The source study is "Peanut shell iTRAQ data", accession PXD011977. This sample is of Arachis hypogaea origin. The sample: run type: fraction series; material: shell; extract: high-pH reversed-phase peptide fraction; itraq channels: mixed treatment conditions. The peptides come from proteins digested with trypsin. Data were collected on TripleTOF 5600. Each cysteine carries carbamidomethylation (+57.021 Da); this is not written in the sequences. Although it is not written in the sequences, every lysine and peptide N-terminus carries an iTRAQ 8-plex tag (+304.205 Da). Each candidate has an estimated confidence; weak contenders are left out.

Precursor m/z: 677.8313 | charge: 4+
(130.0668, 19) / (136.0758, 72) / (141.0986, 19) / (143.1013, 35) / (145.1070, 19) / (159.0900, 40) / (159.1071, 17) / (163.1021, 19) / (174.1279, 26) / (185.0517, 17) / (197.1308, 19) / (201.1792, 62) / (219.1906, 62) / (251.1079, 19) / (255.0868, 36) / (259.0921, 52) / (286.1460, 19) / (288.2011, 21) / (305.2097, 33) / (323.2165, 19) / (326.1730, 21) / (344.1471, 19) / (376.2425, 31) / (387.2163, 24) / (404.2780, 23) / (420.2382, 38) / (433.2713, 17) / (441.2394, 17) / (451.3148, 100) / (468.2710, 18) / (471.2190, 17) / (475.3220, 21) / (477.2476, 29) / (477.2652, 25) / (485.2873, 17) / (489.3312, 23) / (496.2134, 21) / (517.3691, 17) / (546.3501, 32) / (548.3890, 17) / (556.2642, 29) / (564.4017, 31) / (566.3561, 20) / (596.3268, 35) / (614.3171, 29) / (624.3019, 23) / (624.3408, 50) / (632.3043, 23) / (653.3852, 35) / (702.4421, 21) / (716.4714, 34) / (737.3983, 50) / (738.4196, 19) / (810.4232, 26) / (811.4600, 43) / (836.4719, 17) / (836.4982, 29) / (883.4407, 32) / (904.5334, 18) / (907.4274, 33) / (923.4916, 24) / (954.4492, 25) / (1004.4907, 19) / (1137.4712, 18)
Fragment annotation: imm Y at 136.0758, tag ion at 305.2097, b1 at 420.2382, internal PTLE at 441.2394, y1 at 451.3148, b2 at 477.2652, internal PTLED at 556.2642, y2 at 566.3561, a3 at 596.3268, b3 at 624.3408, y3 at 653.3852, b4 at 737.3983, b5 at 836.4719, y5 at 883.4407, b6 at 923.4916, y6 at 954.4492
Peptide: DGFLVSPTLEDYLADDSDK
Match confidence: secure, 99%
Mods: only the fixed ones
Elemental formula: C106[13C]14H186N26[15N]2O42
Explained intensity: 33%
Bonds covered: 11 of 18
Precursor neutral mass: 2707.296 Da
Order not fixed by the main ion series: P7-L13